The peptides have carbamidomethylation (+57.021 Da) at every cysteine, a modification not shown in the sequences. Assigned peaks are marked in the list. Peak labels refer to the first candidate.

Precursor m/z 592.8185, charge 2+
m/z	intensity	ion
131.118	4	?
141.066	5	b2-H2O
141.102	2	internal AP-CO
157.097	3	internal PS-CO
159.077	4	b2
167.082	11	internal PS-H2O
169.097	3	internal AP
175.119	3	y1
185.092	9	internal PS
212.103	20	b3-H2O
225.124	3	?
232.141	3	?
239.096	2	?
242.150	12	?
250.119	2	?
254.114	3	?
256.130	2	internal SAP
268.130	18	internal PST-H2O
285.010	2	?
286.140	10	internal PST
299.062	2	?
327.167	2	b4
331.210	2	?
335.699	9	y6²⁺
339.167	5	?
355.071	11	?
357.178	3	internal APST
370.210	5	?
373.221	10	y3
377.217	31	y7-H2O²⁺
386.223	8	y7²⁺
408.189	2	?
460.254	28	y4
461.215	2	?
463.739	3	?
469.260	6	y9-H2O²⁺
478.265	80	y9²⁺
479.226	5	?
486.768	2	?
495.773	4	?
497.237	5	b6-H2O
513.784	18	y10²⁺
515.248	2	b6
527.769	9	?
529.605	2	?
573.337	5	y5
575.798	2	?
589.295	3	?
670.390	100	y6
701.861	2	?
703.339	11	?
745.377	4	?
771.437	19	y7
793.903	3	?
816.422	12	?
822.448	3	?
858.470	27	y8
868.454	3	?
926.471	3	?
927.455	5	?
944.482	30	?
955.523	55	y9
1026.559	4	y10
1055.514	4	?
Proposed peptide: ASAPSTPLSPTR
Match confidence: very high
Next best: none found
PTMs: none | Chemical formula: C50H85N15O18 | Calculated mass: 1183.6197 Da | Error: +2.3 ppm | Share of listed intensity explained: 75% | Bonds covered: 9 of 11 | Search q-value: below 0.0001 | Taxon: Cricetulus griseus | Measured neutral mass: 1183.622 Da | Residues whose order the peaks leave open: A1-S2, P10-T11

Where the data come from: Organism(s): Cricetulus griseus. Conditions of this sample: strain: CHO-K1GS (non-antibody producing); material: cell pellet; medium: CD FortiCHO with 4 mM L-glutamine; treatment: cycloheximide before harvest; dose: 100 µg/ml for 5 min; time: 96 h (exponential phase). For digestion, trypsin was used. Measured on Orbitrap Eclipse (HCD).